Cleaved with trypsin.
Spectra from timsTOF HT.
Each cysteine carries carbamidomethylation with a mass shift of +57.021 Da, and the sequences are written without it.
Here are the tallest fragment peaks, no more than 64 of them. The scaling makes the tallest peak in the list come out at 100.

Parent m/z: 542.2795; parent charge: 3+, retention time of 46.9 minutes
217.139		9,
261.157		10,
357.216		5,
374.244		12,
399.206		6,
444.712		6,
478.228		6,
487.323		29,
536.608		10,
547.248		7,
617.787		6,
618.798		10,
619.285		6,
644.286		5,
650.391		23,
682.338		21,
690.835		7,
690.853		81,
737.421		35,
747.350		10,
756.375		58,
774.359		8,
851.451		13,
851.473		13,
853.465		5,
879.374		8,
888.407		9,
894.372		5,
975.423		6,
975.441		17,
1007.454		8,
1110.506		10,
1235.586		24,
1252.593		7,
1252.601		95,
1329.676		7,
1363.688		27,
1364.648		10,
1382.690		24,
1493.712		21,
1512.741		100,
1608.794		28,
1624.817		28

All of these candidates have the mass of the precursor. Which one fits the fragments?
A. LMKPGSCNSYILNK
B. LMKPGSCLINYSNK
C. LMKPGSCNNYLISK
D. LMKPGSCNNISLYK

A, that is, LMKPGSCNSYILNK. The b and y ion matches total 14 for A, 7 for B, 8 for C and 8 for D.

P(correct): 0.99
Identified fragments: 261.16 y2, 374.24 y3, 487.32 y4, 650.39 y5, 737.42 y6, 851.47 y7, 1252.60 y11, 690.85 y12²⁺, 756.38 y13²⁺, 774.36 b7, 888.41 b8, 444.71 b8²⁺, 975.44 b9, 1364.65 b12, 357.22 y3-NH3, 1235.59 y11-NH3, 1363.69 y12-NH3, 682.34 y12-NH3²⁺, 1493.71 y13-H2O, 617.79 b11-NH3²⁺, 217.14 a2, 536.61 parent-NH3³⁺, 1624.82 parent, 478.23 internal NSYI